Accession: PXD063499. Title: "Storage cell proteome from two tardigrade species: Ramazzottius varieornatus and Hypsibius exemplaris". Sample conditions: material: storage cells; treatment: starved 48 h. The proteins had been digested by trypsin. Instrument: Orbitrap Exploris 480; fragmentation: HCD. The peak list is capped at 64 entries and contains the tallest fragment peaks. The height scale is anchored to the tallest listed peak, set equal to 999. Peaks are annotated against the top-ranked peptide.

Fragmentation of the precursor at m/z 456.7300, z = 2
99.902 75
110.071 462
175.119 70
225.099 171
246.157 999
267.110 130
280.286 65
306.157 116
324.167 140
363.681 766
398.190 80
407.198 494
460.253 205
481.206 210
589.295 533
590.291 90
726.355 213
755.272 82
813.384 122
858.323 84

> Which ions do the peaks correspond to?
175.119 is y1 | 246.157 is y2 | 460.253 is y4 | 589.295 is y5 | 726.355 is y6 | 363.681 is y6++ | 813.384 is y7 | 407.198 is y7++ | 324.167 is b3 | 398.190 is y7-H2O++ | 306.157 is b3-H2O | 225.099 is int(SH) | 267.110 is int(HE) | 481.206 is int(HEVD) | 110.071 is immonium H

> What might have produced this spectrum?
{"VSHEVDAR": 0.99}

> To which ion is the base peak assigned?
That's y2 at m/z 246.157, in other words the last 2 residues (AR), charge 1+.

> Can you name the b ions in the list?
b3.

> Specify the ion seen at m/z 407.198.
m/z 407.198 is due to y7++, that is, the last 7 residues (SHEVDAR), charge 2+.